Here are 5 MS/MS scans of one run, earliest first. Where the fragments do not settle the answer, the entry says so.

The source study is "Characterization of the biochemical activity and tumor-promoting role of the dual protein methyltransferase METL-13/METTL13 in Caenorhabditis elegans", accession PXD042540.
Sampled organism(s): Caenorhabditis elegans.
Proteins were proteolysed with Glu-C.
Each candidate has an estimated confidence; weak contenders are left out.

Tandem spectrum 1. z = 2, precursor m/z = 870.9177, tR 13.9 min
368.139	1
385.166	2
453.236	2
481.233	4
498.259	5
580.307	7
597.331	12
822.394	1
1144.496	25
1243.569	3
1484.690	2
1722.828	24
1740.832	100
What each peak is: 481.233 [b(4)-NH3+] | 498.259 [b(4)+] | 580.307 [b(5)-NH3+] | 597.331 [b(5)+] | 1144.496 [y(10)+] | 1243.569 [y(11)+] | 1484.690 [y(13)+]
Suggested sequence: QQQIVPANNGDENWK (uncertain)

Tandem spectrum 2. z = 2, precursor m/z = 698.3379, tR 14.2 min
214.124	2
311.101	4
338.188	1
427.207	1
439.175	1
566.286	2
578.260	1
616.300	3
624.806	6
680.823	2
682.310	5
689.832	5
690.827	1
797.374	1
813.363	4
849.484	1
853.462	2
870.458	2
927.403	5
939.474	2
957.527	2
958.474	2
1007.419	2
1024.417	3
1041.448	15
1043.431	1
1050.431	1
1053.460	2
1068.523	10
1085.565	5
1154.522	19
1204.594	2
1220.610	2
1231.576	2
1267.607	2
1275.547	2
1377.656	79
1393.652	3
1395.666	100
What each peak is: 439.175 [y(3)+] | 566.286 [b(5)-NH3+] | 616.300 [b(10)-NH3++] | 624.806 [b(10)++] | 682.310 [y(5)+] | 689.832 [prec-NH3++] | 813.363 [y(6)+] | 870.458 [b(7)+] | 927.403 [y(7)+] | 939.474 [b(8)-H2O+] | 1024.417 [y(8)-NH3+] | 1041.448 [y(8)+] | 1068.523 [b(9)-NH3+] | 1085.565 [b(9)+] | 1154.522 [y(9)+] | 1231.576 [b(10)-NH3+] | 1267.607 [y(10)+] | 1395.666 [prec+]
Suggested sequence: QLLNNMRSQYE (secure)
Modified residues: none; Matched intensity: 63%; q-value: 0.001; Protein match: Keratin, type I cytoskeletal 10 (KRT10, P13645); Peptide ends: one end was not made by the enzyme

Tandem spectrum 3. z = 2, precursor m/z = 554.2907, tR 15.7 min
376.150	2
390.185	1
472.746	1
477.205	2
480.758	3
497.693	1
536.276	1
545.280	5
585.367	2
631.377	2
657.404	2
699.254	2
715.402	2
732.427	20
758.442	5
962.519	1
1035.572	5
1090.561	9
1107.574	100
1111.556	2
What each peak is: 477.205 [b(3)+] | 545.280 [prec-H2O++] | 631.377 [y(5)+] | 715.402 [y(6)-NH3+] | 732.427 [y(6)+]
Suggested sequence: (+26.02)-YWTLKNKE (outside chance)

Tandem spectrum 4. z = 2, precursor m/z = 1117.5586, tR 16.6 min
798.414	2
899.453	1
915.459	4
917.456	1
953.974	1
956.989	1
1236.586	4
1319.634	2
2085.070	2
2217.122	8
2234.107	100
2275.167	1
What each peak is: 798.414 [b(7)+] | 899.453 [b(8)+] | 915.459 [y(9)+] | 956.989 [b(18)++] | 1236.586 [y(12)+] | 1319.634 [b(12)+] | 2085.070 [b(20)+] | 2234.107 [prec+]
Suggested sequence: TQVNQNITVTGYPGDKPVATM (probable)
Modified residues: none; Matched intensity: 91%; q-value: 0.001; Protein match: Glutamyl endopeptidase (sspA, P0C1U8); Peptide ends: one end was not made by the enzyme

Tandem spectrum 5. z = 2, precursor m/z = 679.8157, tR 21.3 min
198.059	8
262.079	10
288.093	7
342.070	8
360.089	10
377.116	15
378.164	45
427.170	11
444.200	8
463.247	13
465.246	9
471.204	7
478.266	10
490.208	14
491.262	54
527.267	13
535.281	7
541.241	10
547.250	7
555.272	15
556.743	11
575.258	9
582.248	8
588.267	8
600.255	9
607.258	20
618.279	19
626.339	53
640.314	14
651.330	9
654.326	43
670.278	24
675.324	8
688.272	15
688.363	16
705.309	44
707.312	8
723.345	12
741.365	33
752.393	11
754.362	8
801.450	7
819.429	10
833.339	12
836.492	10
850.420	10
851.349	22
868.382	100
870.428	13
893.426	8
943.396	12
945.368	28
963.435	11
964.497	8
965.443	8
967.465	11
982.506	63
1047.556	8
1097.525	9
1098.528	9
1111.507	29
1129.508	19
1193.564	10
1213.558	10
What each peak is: 490.208 [y(4)+] | 491.262 [b(4)+] | 600.255 [y(5)-H2O+] | 618.279 [y(5)+] | 626.339 [a(5)+] | 654.326 [b(5)+] | 688.272 [y(6)-NH3+] | 705.309 [y(6)+] | 723.345 [b(6)-H2O+] | 741.365 [b(6)+] | 851.349 [y(7)-NH3+] | 868.382 [y(7)+] | 963.435 [y(8)-H2O+] | 964.497 [b(8)-H2O+] | 982.506 [b(8)+] | 1097.525 [b(9)+] | 1098.528 [b(9)+ 13C] | 1111.507 [y(9)-NH3+] | 1193.564 [b(10)-H2O+]
Suggested sequence: VMFLYSQLDNE (secure)
Modified residues: none; Matched intensity: 51%; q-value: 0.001; Protein match: Leucine-rich repeat flightless-interacting protein 2 (flap-1, Q8MQ17); Peptide ends: one end was not made by the enzyme